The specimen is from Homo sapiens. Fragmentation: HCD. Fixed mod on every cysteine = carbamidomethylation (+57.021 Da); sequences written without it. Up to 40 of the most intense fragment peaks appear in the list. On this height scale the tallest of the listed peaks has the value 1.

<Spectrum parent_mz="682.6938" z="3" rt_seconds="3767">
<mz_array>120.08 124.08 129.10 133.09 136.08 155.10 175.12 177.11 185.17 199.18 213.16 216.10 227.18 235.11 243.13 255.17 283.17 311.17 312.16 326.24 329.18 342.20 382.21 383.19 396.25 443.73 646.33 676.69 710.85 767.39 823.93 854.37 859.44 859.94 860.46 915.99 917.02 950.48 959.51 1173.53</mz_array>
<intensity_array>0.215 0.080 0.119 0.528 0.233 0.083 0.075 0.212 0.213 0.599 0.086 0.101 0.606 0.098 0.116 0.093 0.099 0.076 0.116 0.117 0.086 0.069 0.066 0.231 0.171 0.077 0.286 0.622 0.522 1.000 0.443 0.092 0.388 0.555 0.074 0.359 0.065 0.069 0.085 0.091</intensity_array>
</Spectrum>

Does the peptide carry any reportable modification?
No.

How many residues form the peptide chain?
Length: 17 residues.

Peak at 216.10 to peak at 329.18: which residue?
The gap equals 113.08 and corresponds to leucine or isoleucine (L/I), which has a residue mass of 113.08.

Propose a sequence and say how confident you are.
QSLAIIEYLEEMRPTPR
Chance of being right: 99%
Alternatives: nothing close

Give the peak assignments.
136.08 -> imm. Y, 175.12 -> y1, 199.18 -> int. II-CO, 216.10 -> b2, 227.18 -> int. II, 243.13 -> int. IE, 311.17 -> b3-H2O, 312.16 -> b3-NH3, 329.18 -> b3, 382.21 -> b4-H2O, 383.19 -> b4-NH3, 443.73 -> y7²⁺, 646.33 -> y10²⁺, 676.69 -> prec-H2O³⁺, 710.85 -> y11²⁺, 767.39 -> y12²⁺, 823.93 -> y13²⁺, 859.44 -> y14²⁺, 859.94 -> y14²⁺ isotope, 915.99 -> y15²⁺, 959.51 -> y16²⁺

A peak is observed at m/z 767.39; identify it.
m/z 767.39 is identified as y12²⁺, representing the last 12 residues (IEYLEEMRPTPR), charge 2+.

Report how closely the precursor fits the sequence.
The error is -1.0 ppm, given a calculated m/z of 682.6945.